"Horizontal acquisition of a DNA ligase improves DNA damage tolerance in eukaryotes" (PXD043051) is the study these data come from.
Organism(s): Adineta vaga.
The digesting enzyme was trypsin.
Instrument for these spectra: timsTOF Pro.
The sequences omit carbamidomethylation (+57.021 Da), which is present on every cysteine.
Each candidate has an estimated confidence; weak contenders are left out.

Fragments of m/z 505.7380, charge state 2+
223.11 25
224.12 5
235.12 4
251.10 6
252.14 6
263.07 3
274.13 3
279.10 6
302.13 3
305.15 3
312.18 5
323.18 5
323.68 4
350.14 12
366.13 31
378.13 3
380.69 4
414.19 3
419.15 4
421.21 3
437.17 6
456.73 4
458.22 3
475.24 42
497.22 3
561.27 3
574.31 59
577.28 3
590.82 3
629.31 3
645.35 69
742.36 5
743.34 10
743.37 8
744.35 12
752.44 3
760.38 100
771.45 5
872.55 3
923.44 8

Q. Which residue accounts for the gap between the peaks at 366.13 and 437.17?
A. Delta = 71.04; match: alanine (A) (residue mass 71.04).

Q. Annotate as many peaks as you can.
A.
mz,ion
312.18,y2 +HR
475.24,y3 +Y
574.31,y4 +V
645.35,y5 +A
760.38,y6 +D
380.69,y6(2+)
923.44,y7 +Y
251.10,b2 +SY
366.13,b3 +D
437.17,b4 +A
458.22,y3-17
742.36,y6-18
743.34,y6-17
419.15,b4-18
223.11,a2
497.22,precursor-17(2+)
279.10,int YD
350.14,int YDA

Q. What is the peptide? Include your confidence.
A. SYDAVYHR 0.99

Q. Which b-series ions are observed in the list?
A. b2, b3 and b4.

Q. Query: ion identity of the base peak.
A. m/z 760.38 is due to y6, that is, the last 6 residues (DAVYHR), charge 1+.

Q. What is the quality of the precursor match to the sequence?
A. From the calculated m/z, 505.7381, an error of -0.3 ppm follows.

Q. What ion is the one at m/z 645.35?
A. What appears at m/z 645.35 is y5, namely the last 5 residues (AVYHR), charge 1+.